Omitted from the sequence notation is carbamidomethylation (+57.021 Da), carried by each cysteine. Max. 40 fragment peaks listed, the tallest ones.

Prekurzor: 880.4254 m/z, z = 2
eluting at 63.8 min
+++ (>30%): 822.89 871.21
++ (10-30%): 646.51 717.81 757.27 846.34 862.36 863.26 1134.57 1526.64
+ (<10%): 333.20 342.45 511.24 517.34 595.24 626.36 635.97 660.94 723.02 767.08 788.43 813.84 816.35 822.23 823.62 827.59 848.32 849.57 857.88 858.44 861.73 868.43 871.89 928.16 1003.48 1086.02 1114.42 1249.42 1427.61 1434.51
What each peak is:
333.20 → y3
511.24 → b5
517.34 → y5
626.36 → b6
646.51 → y6
660.94 → y12(2+)
717.81 → y13(2+)
757.27 → b7
813.84 → y15-18(2+)
822.89 → y15(2+)
858.44 → y8-17
868.43 → b8-17
871.21 → precursor-18(2+)
1003.48 → y9
1114.42 → b10
1134.57 → y10
1249.42 → y11
1427.61 → b13
1434.51 → y13
1526.64 → b14
Proposed peptide: DPLNADMKNDEIAVSK
Probability correct: 99%
PTMs: none; Elemental formula: C73H122N20O28S; Monoisotopic mass: 1758.8458 Da; Share of listed intensity explained: 66%; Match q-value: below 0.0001; From protein: Assimilatory sulfite reductase (ferredoxin) (AB1Y20_008650, A0AB34IV53); Residues: 95-110; Organism: Prymnesium parvum; Neutral mass: 1758.836 Da

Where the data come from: Sample: Prymnesium parvum. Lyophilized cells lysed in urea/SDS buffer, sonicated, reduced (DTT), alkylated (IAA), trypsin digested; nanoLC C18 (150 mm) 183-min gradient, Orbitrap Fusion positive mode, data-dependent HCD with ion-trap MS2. The sample: strain: 12B1; material: lyophilized cell pellet; extract: tryptic peptides (urea/SDS lysate). The peptides result from digestion with trypsin. Fragmentation was carried out by CID, with Orbitrap Fusion as the instrument. The fragment scans are low resolution (about ±0.5 m/z).